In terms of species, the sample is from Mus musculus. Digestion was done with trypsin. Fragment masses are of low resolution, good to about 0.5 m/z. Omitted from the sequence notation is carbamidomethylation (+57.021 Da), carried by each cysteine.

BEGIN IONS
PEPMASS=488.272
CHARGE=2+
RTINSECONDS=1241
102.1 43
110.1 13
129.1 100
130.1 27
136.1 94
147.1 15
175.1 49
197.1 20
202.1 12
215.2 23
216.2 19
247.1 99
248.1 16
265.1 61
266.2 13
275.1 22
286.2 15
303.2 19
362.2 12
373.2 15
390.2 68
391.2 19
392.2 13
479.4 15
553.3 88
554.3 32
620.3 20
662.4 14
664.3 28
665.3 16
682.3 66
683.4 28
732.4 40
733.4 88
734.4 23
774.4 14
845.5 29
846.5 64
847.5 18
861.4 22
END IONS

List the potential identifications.
ELIEESKK (99%)

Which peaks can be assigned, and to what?
a1: 102.1
y1-H2O: 129.1
y1: 147.1
a2: 215.2
y2: 275.1
y3: 362.2
p-H2O²⁺: 479.4
y5: 620.3
y6: 733.4
y6 iso1: 734.4
y7: 846.5
y7 iso1: 847.5

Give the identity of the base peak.
That's y1-H2O at m/z 129.1, in other words the last residue (K), charge 1+ after loss of water.